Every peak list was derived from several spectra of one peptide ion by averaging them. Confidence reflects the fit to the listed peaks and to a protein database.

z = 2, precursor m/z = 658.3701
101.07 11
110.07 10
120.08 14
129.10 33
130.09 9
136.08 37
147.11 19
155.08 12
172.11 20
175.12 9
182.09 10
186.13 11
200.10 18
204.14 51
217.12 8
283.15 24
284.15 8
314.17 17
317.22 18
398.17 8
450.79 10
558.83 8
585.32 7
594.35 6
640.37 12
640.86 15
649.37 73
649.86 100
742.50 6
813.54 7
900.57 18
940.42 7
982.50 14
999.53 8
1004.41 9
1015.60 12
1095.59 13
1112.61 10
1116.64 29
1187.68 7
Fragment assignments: 147.11 y1, 204.14 y2, 317.22 y3, 742.50 y7, 813.54 y8, 900.57 y9, 450.79 y9(2+), 1015.60 y10, 1116.64 y11, 558.83 y11(2+), 1187.68 y12, 594.35 y12(2+), 200.10 b2, 999.53 b10, 1112.61 b11, 585.32 b12(2+), 129.10 y1-H2O, 130.09 y1-NH3, 186.13 y2-H2O, 182.09 b2-H2O, 283.15 b3-H2O, 398.17 b4-H2O, 982.50 b10-NH3, 1095.59 b11-NH3, 101.07 a1, 172.11 a2, 649.37 parent-H2O(2+), 649.86 parent-NH3(2+), 284.15 b3-H2O 13C
Sequence: QATDSALRGVIGK
Confidence in the match: 99%
Theoretical neutral mass: 1314.7256 Da | Bond coverage: 9 of 12 | Protein: Modulator of FtsH protease HflK (hflK, P0ABC7) | Protein positions: 186-198 | Stretches of unproven order: L7-V10

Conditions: The sample analysed here came from Escherichia coli. The technique used to fragment the peptides was HCD.